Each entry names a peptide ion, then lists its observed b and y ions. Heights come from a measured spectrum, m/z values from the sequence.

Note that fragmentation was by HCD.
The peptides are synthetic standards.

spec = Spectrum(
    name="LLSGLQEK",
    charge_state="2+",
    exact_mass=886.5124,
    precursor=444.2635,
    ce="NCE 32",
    productMz=np.array([147.11,227.18,276.16,371.23,404.21,517.30,574.32,661.35,774.44]),
    relInt=np.array([5,14,8,1,8,4,14,100,22]),
    annotation=["y1","b2","y2","b4","y3","y4","y5","y6","y7"]
)

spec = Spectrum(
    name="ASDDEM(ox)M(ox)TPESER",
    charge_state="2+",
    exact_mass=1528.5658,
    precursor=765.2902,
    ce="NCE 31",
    productMz=np.array([159.08,175.12,304.16,389.13,391.19,506.71,518.17,520.24,617.29,718.34,865.37,1012.41,1141.45,1256.48]),
    relInt=np.array([5,14,5,7,21,7,6,3,100,29,25,12,4,5]),
    annotation=["b2","y1","y2","b4","y3","y8 2+","b5","y4","y5","y6","y7","y8","y9","y10"]
)

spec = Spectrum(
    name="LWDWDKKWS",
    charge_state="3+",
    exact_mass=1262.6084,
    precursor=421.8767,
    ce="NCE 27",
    productMz=np.array([106.05,274.66,292.13,300.17,415.20,420.22,425.22,482.73,548.32,575.77,663.35,849.43,964.45]),
    relInt=np.array([6,2,7,5,2,5,15,45,8,100,9,11,9]),
    annotation=["y1","y4 2+","y2","b2","b3","y3","y6 2+","y7 2+","y4","y8 2+","y5","y6","y7"]
)

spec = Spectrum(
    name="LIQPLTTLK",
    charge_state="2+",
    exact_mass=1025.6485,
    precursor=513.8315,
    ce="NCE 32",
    productMz=np.array([147.11,227.18,260.20,288.19,336.72,355.23,361.24,462.29,575.38,672.43,800.49,913.57]),
    relInt=np.array([7,29,5,2,3,10,13,23,10,100,21,3]),
    annotation=["y1","b2","y2","y5 2+","y6 2+","b3","y3","y4","y5","y6","y7","y8"]
)

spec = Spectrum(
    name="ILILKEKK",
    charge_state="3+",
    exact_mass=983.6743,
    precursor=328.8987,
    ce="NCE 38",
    productMz=np.array([147.11,227.18,266.68,275.21,323.22,379.76,404.25,532.35,645.43,758.51]),
    relInt=np.array([49,44,1,100,6,2,67,56,47,6]),
    annotation=["y1","b2","y4 2+","y2","y5 2+","y6 2+","y3","y4","y5","y6"]
)

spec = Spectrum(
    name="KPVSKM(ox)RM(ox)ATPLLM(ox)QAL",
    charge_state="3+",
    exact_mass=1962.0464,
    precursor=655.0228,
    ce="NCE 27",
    productMz=np.array([132.10,203.14,331.20,478.23,531.28,581.81,591.32,686.88,687.39,743.42,801.45,816.94,880.96,902.50,916.48,917.98]),
    relInt=np.array([16,22,11,7,3,11,4,43,29,100,3,81,50,4,18,4]),
    annotation=["y1","y2","y3","y4","b9 2+","b10 2+","y5","b12 2+","b6","b13 2+","y7","b14 2+","b15 2+","y8","b16 2+","y16 2+"]
)

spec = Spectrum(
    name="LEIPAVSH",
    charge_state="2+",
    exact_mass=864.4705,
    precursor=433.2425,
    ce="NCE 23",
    productMz=np.array([156.08,243.11,243.13,255.64,312.18,342.18,356.22,413.21,510.27,623.35,752.39]),
    relInt=np.array([4,7,90,9,12,3,15,3,100,37,6]),
    annotation=["y1","y2","b2","y5 2+","y6 2+","y3","b3","y4","y5","y6","y7"]
)

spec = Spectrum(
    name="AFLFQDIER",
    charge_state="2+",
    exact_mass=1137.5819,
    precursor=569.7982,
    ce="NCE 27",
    productMz=np.array([175.12,219.11,304.16,332.20,404.20,417.25,460.75,479.27,532.27,534.28,660.33,807.40,920.48]),
    relInt=np.array([11,59,4,27,7,7,16,4,20,5,47,100,56]),
    annotation=["y1","b2","y2","b3","y6 2+","y3","y7 2+","b4","y4","y8 2+","y5","y6","y7"]
)

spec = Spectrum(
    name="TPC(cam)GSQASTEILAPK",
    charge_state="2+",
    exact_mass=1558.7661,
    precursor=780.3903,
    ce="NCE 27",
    productMz=np.array([147.11,199.11,244.17,315.20,359.14,416.16,428.29,503.19,541.37,631.25,670.41,681.34,702.29,729.87,789.32,858.49,890.37,929.53,1019.41,1057.59,1132.49,1144.62,1201.64,1245.58,1316.62,1361.67]),
    relInt=np.array([2,13,100,33,6,8,12,9,10,8,4,36,11,86,3,28,3,32,14,14,15,14,34,10,20,19]),
    annotation=["y1","b2","y2","y3","b3","b4","y4","b5","y5","b6","y6","y13 2+","b7","y14 2+","b8","y8","b9","y9","b10","y10","b11","y11","y12","b12","b13","y13"]
)

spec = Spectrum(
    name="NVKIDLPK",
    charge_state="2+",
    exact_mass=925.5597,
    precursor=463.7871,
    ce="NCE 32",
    productMz=np.array([147.11,214.12,244.17,342.21,357.25,406.77,472.28,570.32,585.36,683.41,713.46,812.52]),
    relInt=np.array([16,17,84,6,32,15,17,30,50,23,100,7]),
    annotation=["y1","b2","y2","b3","y3","y7 2+","y4","b5","y5","b6","y6","y7"]
)

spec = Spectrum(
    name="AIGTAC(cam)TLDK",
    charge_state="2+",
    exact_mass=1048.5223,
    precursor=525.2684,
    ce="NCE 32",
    productMz=np.array([147.11,185.13,242.15,262.14,343.20,354.17,375.22,404.70,476.27,489.75,636.30,707.34,808.39,865.41]),
    relInt=np.array([3,30,5,6,2,1,6,1,8,2,10,17,9,100]),
    annotation=["y1","b2","b3","y2","b4","y6 2+","y3","y7 2+","y4","y9 2+","y5","y6","y7","y8"]
)

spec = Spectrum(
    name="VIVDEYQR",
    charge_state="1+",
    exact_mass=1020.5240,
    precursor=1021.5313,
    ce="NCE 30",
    productMz=np.array([175.12,213.16,303.18,427.26,466.24,556.30,595.28,710.31,719.36,809.38,847.42]),
    relInt=np.array([27,9,5,5,25,12,100,5,7,4,3]),
    annotation=["y1","b2","y2","b4","y3","b5","y4","y5","b6","y6","b7"]
)